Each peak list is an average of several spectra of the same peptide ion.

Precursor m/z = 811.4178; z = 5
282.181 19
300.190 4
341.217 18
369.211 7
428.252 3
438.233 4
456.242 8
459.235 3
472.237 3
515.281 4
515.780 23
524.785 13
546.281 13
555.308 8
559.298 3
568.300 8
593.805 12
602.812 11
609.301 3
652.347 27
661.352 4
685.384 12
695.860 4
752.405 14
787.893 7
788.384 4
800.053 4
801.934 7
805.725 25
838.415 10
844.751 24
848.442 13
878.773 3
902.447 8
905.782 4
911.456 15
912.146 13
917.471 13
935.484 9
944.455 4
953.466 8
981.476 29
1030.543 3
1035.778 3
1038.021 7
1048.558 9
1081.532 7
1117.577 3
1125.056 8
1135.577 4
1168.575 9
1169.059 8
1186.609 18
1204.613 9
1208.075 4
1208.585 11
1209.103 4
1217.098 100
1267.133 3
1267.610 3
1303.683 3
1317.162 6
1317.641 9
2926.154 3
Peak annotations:
546.281: y5
787.893: y13²⁺
838.415: y14²⁺
902.447: y15²⁺
981.476: y17²⁺
1038.021: y18²⁺
1081.532: y19²⁺
1125.056: y20²⁺
1168.575: y21²⁺
1217.098: y22²⁺
844.751: y23³⁺
1317.162: y24²⁺
911.456: y25³⁺
944.455: y26³⁺
341.217: b3
428.252: b4
515.281: b5
685.384: b7
848.442: b8
935.484: b9
1048.558: b10
1135.577: b11
1208.075: y22-H2O²⁺
1208.585: y22-NH3²⁺
917.471: b9-H2O
1030.543: b10-H2O
1117.577: b11-H2O
1204.613: b12-H2O
1303.683: b13-H2O
282.181: int. VVT-H2O
300.190: int. VVT
472.237: int. PSSSL
788.384: y13²⁺ 13C
1169.059: y21²⁺ 13C
1209.103: y22-NH3²⁺ 13C
Rank 1: VLQSSGLYSLSSVVTVPSSSLGTQTYIC[Carbamidomethyl]NVNHKPSNTK
Confidence in the match: 99%
PTMs: carbamidomethylation on C28
Explained intensity: 61%
Residues the ladder does not order: V1-Q3, G6-L7, G22-T23, Y26-K33, P34-K38

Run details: Fragmentation was carried out by HCD.